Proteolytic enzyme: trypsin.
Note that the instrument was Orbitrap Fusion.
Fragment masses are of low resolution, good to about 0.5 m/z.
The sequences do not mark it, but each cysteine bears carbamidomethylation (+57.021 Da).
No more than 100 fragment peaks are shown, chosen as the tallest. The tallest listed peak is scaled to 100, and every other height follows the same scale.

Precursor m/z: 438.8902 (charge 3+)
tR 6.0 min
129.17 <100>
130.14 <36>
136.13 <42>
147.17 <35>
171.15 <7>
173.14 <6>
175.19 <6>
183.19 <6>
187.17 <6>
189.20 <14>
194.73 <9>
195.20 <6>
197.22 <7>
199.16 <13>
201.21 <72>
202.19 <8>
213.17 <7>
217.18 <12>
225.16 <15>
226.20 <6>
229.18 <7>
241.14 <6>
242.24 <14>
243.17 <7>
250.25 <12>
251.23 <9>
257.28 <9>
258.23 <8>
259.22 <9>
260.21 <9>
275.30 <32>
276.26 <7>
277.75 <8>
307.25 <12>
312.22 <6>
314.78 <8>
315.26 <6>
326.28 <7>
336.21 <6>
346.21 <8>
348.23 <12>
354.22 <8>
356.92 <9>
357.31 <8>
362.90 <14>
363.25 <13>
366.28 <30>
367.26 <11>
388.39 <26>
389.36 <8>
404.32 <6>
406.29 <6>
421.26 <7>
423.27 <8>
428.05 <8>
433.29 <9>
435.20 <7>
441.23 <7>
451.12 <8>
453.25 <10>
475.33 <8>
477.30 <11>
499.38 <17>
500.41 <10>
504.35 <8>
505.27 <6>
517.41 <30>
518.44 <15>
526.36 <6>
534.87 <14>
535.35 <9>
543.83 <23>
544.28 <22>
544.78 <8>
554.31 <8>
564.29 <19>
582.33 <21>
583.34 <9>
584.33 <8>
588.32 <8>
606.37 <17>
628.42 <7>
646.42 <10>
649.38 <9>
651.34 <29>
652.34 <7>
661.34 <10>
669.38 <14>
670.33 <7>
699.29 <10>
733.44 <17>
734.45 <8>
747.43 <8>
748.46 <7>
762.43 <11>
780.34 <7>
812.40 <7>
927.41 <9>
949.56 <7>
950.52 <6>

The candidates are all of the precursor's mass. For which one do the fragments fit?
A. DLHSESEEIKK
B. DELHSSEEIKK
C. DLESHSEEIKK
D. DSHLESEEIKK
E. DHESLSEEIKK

Pick A, DLHSESEEIKK. A count of matched b and y ions gives 20 for A, 14 for B, 15 for C, 14 for D and 14 for E.

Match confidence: 0.99
Annotated peaks: [(129.17, "y1-18"), (147.17, "y1"), (194.73, "y3^2+"), (201.21, "a2"), (229.18, "b2"), (257.28, "y2-18"), (259.22, "y4^2+"), (275.30, "y2"), (348.23, "b3-18"), (366.28, "b3"), (388.39, "y3"), (389.36, "y3 isotope"), (433.29, "precursor-18^3+"), (453.25, "b4"), (475.33, "y8^2+"), (499.38, "y4-18"), (517.41, "y4"), (543.83, "y9^2+"), (564.29, "b5-18"), (582.33, "b5"), (583.34, "b5 isotope"), (628.42, "y5-18"), (646.42, "y5"), (651.34, "b6-18"), (652.34, "b6-18 isotope"), (669.38, "b6"), (670.33, "b6 isotope"), (733.44, "y6"), (734.45, "y6 isotope"), (927.41, "b8"), (949.56, "y8")]